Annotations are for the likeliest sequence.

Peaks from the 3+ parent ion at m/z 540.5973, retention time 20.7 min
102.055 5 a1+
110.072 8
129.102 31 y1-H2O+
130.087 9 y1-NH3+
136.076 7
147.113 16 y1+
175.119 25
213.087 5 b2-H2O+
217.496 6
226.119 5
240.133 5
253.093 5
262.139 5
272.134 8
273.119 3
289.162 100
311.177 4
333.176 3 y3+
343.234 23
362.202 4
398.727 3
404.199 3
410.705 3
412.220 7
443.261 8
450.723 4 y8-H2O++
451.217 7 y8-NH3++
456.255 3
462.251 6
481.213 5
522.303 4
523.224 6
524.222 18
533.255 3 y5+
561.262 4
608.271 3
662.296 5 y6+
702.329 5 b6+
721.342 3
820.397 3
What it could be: {"(+42.01)-STEKVDQKEEAGEK": "90%"}
Formula: C66H110N18O29 | Intensity explained: 24% | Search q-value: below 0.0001 | Source protein: Isoform 3 of Seipin (BSCL2, Q96G97-4) | Species: Homo sapiens | Neutral mass: 1618.770 Da | Residues the ladder does not order: S1-D6, Q7-K8, E10-A11, G12-E13

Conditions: The biological source of the sample is Homo sapiens. Non-targeted proteomics of post-mortem brain tissue from Parkinson's disease patients with a GBA1 mutation, idiopathic Parkinson's disease patients and matched controls. The study asks how protein levels and pathways differ between these groups across five brain regions. Proteins were cut into peptides with trypsin. Instrument used: Q Exactive HF. Fragmentation used: HCD.